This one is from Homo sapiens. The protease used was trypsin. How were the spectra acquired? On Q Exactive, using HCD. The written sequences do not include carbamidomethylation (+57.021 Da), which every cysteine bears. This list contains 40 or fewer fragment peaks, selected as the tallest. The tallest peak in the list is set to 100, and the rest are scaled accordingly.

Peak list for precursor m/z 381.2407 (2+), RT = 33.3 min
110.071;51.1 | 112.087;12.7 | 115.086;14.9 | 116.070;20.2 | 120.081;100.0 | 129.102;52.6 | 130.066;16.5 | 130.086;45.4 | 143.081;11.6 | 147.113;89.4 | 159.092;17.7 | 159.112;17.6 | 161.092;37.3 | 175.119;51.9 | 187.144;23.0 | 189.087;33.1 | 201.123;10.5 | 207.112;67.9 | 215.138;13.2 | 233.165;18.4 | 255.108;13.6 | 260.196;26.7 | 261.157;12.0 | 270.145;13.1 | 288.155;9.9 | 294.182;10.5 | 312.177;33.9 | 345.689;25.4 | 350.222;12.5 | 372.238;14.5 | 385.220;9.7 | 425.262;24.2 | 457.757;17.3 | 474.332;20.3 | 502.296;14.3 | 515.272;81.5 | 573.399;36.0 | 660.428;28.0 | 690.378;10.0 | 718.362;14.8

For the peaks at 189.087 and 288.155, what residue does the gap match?
Between the peaks lies a gap of 99.068, matching valine (V), for which the residue mass is 99.068.

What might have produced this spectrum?
TSVTLLK (prob. 0.98)

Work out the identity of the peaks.
129.102,y1-H2O+
130.086,y1-NH3+
147.113,y1+
161.092,a2+
189.087,b2+
260.196,y2+
270.145,b3-H2O+
288.155,b3+
372.238,prec-H2O++
474.332,y4+
573.399,y5+
660.428,y6+

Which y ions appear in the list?
y1, y2, y4, y5 and y6.

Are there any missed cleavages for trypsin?
Zero missed sites.